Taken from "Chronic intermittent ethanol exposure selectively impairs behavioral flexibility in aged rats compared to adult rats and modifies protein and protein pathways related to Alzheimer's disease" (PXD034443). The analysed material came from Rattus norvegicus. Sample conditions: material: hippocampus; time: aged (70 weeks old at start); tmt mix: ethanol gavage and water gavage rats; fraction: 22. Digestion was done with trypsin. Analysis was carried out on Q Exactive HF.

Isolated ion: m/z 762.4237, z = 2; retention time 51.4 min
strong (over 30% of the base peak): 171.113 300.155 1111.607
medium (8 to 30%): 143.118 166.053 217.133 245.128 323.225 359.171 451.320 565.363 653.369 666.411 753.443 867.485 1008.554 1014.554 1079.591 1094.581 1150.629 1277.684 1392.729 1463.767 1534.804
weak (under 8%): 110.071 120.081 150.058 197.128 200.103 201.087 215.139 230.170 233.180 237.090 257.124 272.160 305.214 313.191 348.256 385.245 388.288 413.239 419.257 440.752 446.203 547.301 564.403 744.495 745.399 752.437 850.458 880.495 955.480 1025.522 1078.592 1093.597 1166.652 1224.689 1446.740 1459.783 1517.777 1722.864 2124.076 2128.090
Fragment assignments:
1111.607: y_7+
300.155: b_3+
171.113: b_2+
867.485: y_5+
753.443: y_4+
451.320: y_1+
565.363: y_2+
1094.581: y_7-NH3+
666.411: y_3+
1014.554: y_6+
217.133: int PF-CO
143.118: a_2+
245.128: int PF
359.171: int PFN
305.214: whole tag
1224.689: y_8+
385.245: a_4+
850.458: y_5-NH3+
1093.597: y_7-H2O+
201.087: int AE
446.203: int PFNS
272.160: a_3+
547.301: y_7-H2O++
120.081: immonium F
413.239: b_4+
Top hit: VAEIPFNSTNK(tmtpro), 0.99
Modified residues: a TMTpro tag on K11
Molecular formula: C62[13C]7H111N15[15N]2O21
Theoretical neutral mass: 1522.8316 Da
Error: +0.8 ppm
Neutral mass: 1522.833 Da
Order not fixed by the main ion series: V1-A2